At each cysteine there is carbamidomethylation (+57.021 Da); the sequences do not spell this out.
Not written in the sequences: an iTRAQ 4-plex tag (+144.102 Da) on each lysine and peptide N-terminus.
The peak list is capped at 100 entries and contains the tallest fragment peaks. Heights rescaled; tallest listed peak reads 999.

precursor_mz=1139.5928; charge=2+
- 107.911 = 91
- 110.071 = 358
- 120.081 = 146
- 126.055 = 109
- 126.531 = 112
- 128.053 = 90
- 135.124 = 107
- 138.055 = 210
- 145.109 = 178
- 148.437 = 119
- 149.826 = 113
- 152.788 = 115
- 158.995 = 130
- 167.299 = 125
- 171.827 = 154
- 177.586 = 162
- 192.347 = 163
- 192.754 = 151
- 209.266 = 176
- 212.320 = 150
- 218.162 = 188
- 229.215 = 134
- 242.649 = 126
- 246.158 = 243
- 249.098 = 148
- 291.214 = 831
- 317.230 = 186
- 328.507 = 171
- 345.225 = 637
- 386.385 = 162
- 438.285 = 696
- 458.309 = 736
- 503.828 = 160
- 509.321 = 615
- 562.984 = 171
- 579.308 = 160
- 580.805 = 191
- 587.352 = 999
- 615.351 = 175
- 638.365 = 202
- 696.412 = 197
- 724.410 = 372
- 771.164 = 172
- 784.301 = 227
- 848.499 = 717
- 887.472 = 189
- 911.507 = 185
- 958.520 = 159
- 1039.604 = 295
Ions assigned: 291.214 = y1 | 438.285 = y2 | 509.321 = y3 | 638.365 = y4 | 848.499 = y6 | 246.158 = b1 | 345.225 = b2 | 458.309 = b3 | 587.352 = b4 | 724.410 = b5 | 887.472 = b6 | 958.520 = b7 | 218.162 = a1 | 317.230 = a2 | 696.412 = a5 | 110.071 = imm H | 120.081 = imm F | 145.109 = intact tag
Shortlist: {"TVLEHYALEDDPLEAFK": "99%"}
PTMs: only the fixed ones; Monoisotopic mass: 2277.1772 Da; Matched intensity: 62%; Bond coverage: 12 of 16; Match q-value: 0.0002; Organism: Mus musculus; Observed mass: 2277.171 Da; Residues the ladder does not order: L8-D11, P12-L13

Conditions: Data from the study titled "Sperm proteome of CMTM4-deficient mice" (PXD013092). The specimen is from Mus musculus. Recorded for this sample: material: sperm; itraq mix: Cmtm4 knockout and wild type. Proteolysis: trypsin. Instrument for these spectra: Q Exactive.